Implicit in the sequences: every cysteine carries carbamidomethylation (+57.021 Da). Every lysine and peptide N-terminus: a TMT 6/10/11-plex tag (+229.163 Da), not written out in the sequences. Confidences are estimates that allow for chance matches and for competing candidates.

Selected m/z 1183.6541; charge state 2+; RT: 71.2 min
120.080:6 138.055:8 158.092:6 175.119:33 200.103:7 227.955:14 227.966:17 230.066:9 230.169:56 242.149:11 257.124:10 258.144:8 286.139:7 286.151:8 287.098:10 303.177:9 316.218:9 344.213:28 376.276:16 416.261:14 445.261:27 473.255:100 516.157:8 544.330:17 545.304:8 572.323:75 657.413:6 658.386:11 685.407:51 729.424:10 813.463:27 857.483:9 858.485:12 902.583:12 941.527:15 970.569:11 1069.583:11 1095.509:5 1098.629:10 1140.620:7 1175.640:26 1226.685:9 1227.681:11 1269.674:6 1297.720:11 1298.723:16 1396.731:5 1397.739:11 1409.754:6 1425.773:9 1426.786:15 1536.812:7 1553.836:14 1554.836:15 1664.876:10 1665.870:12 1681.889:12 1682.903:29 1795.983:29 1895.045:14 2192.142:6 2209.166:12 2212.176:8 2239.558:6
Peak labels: 175.119 y1 +R; 303.177 y2 +Q; 416.261 y3 +L; 545.304 y4 +E; 658.386 y5 +L; 729.424 y6 +A; 857.483 y7 +Q; 970.569 y8 +L; 1098.629 y9 +Q; 1226.685 y10 +Q; 1297.720 y11 +A; 1425.773 y12 +Q; 1553.836 y13 +Q; 1681.889 y14 +Q; 344.213 b1 +N; 473.255 b2 +E; 572.323 b3 +V; 685.407 b4 +I; 813.463 b5 +Q; 941.527 b6 +Q; 1069.583 b7 +Q; 1140.620 b8 +A; 1396.731 b10 +QQ; 158.092 y1-17; 286.151 y2-17; 1536.812 y13-17; 1664.876 y14-17; 316.218 a1; 445.261 a2; 544.330 a3; 657.413 a4; 200.103 int(QA); 242.149 int(IQ); 257.124 int(QQ); 230.169 whole tag; 1227.681 y10 13C; 1298.723 y11 13C; 1426.786 y12 13C; 1554.836 y13 13C; 1665.870 y14-17 13C
Peptide: NEVIQQQAQQLQALELQR (prob. 0.99)
Error: +0.8 ppm
Matched intensity: 72%
Backbone bonds with an ion: 17 of 17
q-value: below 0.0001
Protein match: Aluminum tubes, isoform G (alt, Q960Y8)
Taxon: Drosophila melanogaster
Order not fixed by the main ion series: none

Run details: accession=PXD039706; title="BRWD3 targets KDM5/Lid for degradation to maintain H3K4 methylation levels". Derived from Drosophila melanogaster. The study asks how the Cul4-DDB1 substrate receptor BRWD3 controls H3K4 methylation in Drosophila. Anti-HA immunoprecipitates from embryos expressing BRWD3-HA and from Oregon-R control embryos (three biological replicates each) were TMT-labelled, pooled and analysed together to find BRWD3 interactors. Sample conditions: material: embryos; time: 18-24 h after egg laying; extract: anti-HA immunoprecipitation; mixed conditions: BRWD3-HA IP and Oregon-R control IP, 3 replicates each. Peptides were produced with trypsin as the protease. Fragmentation: HCD; instrument: Orbitrap Fusion.